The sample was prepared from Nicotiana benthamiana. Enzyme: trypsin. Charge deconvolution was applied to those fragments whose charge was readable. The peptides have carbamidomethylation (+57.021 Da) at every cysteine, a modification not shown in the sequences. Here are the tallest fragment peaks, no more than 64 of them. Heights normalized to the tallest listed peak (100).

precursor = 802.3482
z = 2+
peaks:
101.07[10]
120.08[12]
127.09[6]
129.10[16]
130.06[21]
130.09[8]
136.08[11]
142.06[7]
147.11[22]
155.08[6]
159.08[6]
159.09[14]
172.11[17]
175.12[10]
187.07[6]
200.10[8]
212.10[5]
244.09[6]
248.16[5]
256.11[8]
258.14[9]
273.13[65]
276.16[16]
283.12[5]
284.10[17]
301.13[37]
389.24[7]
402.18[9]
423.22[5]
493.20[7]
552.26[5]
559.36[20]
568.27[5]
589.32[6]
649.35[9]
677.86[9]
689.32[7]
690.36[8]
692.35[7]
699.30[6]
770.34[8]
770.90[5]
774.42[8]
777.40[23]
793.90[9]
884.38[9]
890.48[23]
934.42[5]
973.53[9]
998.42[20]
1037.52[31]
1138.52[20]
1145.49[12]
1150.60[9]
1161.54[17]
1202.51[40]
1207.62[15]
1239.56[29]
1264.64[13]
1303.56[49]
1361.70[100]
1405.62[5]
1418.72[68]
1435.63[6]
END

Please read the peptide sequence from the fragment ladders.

The precursor at m/z 802.3482 with charge 2+ has a neutral mass of 1602.682 Da.

Stepping through the y ions from the C-terminus, beginning from water plus a proton (19.018):
y1 147.11: +128.09 = K
y2 276.16: +129.05 = E
y3 423.22: +147.06 = F
y4 552.26: +129.04 = E
y5 699.30: +147.04 = M(+15.99)
y6 770.34: +71.04 = A
y7 884.38: +114.04 = N
y8 998.42: +114.04 = N
y9 1145.49: +147.07 = F
y10 1202.51: +57.02 = G
y11 1303.56: +101.05 = T
Intact peptide (MH+) less the final y ion: 300.13 = possibly H + Y, or N + W

Beginning at a proton (1.007), read the b ions from the N-terminus:
b2 301.13: +300.12 = possibly H + Y, or N + W
b3 402.18: +101.05 = T

Sequence with mass gaps: [gap 300.12]TGFNNAM(ox)EFEK.

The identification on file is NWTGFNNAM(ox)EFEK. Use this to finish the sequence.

- NW: calculated 300.122, observed 300.12
Peptide mass: 1602.677 Da (calculated).

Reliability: very high
Peak assignments:
* 120.08 = immonium F
* 129.10 = y1-H2O
* 130.09 = y1-NH3
* 147.11 = y1
* 159.09 = immonium W
* 258.14 = y2-H2O
* 273.13 = a2
* 276.16 = y2
* 283.12 = b2-H2O
* 284.10 = b2-NH3
* 301.13 = b2
* 402.18 = b3
* 423.22 = y3
* 552.26 = y4
* 699.30 = y5
* 770.34 = y6
* 884.38 = y7
* 934.42 = y8-CH4SO
* 998.42 = y8
* 1138.52 = y10-CH4SO
* 1145.49 = y9
* 1202.51 = y10
* 1239.56 = y11-CH4SO
* 1303.56 = y11